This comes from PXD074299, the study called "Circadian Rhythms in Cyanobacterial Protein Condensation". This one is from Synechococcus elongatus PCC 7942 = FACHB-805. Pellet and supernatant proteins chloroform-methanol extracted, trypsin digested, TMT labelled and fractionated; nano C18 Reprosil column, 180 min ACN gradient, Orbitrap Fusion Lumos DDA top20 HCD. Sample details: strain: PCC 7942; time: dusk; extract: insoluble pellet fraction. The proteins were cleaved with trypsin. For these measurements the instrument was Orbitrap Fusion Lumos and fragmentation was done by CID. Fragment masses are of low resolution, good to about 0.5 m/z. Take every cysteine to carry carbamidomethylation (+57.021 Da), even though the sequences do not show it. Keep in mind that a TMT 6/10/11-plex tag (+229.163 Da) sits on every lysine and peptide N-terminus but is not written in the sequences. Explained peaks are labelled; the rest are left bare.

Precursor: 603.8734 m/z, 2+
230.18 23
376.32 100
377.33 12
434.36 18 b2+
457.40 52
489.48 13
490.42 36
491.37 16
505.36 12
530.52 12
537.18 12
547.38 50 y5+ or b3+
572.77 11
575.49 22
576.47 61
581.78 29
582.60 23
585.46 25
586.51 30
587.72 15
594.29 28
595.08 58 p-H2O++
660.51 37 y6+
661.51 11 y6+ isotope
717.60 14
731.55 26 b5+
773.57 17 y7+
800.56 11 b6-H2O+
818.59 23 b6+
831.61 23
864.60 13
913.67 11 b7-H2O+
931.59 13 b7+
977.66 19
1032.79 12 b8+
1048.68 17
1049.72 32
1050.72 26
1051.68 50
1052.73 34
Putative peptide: GFLLASLTR, 99%
PTMs: only the fixed ones
Molecular formula: C53[13C]4H96N13[15N]O14
Theoretical neutral mass: 1205.7335 Da
Explained intensity: 27%
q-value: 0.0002
Measured neutral mass: 1205.732 Da